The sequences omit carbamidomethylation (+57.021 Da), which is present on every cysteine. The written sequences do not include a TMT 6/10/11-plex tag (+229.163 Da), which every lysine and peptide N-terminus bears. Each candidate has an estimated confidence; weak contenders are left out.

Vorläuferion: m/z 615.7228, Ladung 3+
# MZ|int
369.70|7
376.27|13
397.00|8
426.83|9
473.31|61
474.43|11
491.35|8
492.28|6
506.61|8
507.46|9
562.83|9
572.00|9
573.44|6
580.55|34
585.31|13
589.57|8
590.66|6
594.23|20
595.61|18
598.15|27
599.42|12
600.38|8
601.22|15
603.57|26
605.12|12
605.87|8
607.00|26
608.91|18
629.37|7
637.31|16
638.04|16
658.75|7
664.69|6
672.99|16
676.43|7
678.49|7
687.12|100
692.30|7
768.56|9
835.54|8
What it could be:
1. RGVLLMLFGGVPK	fair, 75%
2. KSERGSLGVPK	speculative, 20%
Neutral mass: 1844.147 Da
Explained peaks for the leading candidate: 376.27 [y1+], 473.31 [y2+], 474.43 [y2+ M+1], 580.55 [b8++], 608.91 [b9++], 629.37 [y4+], 637.31 [b10++ or b4-H2O+], 687.12 [b11++], 768.56 [b5+]

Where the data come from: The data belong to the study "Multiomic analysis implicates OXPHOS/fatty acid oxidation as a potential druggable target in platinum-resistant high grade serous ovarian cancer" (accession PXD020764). Sample source (organism): Homo sapiens. Sample conditions: material: cells; health: high grade serous ovarian cancer; extract: acetyl-lysine peptide enrichment (acetylome); multiplexed conditions: cell line pairs (platinum-sensitive and resistant), carboplatin 8 h, 24 h or vehicle, plus bridge channel. Peptides were generated by digestion with trypsin. Fragmentation was carried out by CID, with Orbitrap Fusion as the instrument. Fragment m/z values are accurate only to about 0.5.